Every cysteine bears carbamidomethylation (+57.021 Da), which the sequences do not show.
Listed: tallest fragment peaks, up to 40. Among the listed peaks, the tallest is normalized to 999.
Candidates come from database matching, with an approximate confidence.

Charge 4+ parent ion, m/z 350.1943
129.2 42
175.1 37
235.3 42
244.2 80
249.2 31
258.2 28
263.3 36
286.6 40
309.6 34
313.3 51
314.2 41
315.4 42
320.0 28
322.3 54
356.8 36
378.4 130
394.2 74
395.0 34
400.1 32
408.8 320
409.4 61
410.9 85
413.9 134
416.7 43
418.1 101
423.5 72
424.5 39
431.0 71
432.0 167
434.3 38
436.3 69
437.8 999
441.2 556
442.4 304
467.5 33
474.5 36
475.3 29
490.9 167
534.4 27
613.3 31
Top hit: SSRSPGAGFKYLK 99%
Calculated monoisotopic mass: 1396.7463 Da
Precursor mass error: +1.3 ppm
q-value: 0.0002
From protein: Interference hedgehog (ihog, Q9VM64)
Position in protein: 89-101
Observed mass: 1396.748 Da
Labelled peaks: b2 at 175.1, y6(2+) at 378.4, y11(3+) at 408.8, y7(2+) at 413.9, b4 or b12(3+) at 418.1, y12-18(3+) or y12-17(3+) at 432.0, y12(3+) at 437.8, y9(2+) at 490.9

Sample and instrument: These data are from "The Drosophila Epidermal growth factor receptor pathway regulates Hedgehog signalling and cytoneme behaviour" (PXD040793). Sampled organism(s): Drosophila melanogaster. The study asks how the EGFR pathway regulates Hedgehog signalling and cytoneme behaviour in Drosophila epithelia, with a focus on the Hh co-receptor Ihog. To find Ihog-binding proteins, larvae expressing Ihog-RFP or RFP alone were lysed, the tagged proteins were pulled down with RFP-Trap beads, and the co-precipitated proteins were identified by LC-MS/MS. Larvae expressing UAS-Ihog-RFP or UAS-RFP (act-Gal4, Gal80ts, 18 h); RFP-Trap agarose immunoprecipitation; single SDS-PAGE gel slice, in-gel trypsin digestion; nanoLC C18 150 min gradient; LTQ-Orbitrap Velos DDA top20 CID. The digest was prepared with trypsin. Instrument: LTQ Orbitrap Velos (fragmentation by CID). Fragments were measured at unit resolution, so match them within 0.5 m/z.